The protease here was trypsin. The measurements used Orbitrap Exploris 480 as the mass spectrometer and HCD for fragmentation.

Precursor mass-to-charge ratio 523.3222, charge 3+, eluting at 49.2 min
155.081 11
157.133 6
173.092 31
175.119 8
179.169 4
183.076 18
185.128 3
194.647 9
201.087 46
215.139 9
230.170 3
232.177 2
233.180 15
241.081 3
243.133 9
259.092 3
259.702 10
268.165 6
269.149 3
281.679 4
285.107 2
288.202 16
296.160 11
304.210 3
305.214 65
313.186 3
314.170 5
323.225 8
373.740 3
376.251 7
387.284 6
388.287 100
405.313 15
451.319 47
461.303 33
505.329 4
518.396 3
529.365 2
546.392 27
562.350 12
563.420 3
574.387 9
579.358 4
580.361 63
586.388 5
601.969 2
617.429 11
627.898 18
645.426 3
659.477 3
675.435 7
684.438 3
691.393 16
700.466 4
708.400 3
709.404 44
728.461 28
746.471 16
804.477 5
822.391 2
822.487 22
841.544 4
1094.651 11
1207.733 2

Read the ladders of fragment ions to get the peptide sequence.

The 3+ precursor at m/z 523.3222 corresponds to a neutral mass of 1566.945 Da.

Reading from the C-terminal end, the y series starts at water plus a proton (19.018):
y1 451.319: +432.301 = K(+304.21)
y2 580.361: +129.042 = E
y3 709.404: +129.043 = E
y4 822.487: +113.083 = L/I
Going from the last y ion to the whole peptide (MH+): 745.47 = an unassigned stretch

b ions in order from the N-terminus, measured from a proton (1.007):
b2 201.087: +200.080 = perhaps A + E (order unknown)
b3 314.170: +113.083 = L/I
b4 746.471: +432.301 = K(+304.21)

These singly charged ions give only part of the sequence: <gap 200.080>LK[TMTpro]LEEK[TMTpro]. Leu and Ile weigh the same, so both are written L.

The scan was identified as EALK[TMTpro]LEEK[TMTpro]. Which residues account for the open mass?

- EA: calculated 200.080, observed 200.080
Whole peptide: calculated 1566.948 Da, measured 1566.945.

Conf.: 0.99
What each peak is: {"int. AL-CO": 157.133, "a2": 173.092, "b2-H2O": 183.076, "int. AL": 185.128, "b2": 201.087, "int. LE-CO": 215.139, "int. EE-H2O": 241.081, "int. LE": 243.133, "int. EE": 259.092, "y2-H2O^2": 281.679, "b3-H2O": 296.160, "whole tag": 305.214, "b3": 314.170, "b4^2": 373.740, "y1": 451.319, "int. LK[TMTpro]-CO": 518.396, "int. LK[TMTpro]": 546.392, "y2-H2O": 562.350, "y2": 580.361, "int. ALK[TMTpro]": 617.429, "y5^2": 627.898, "int. LK[TMTpro]L": 659.477, "y6-H2O^2": 675.435, "y6^2": 684.438, "y3-H2O": 691.393, "y3": 709.404, "b4-H2O": 728.461, "b4": 746.471, "y4-H2O": 804.477, "y4": 822.487, "b5-H2O": 841.544}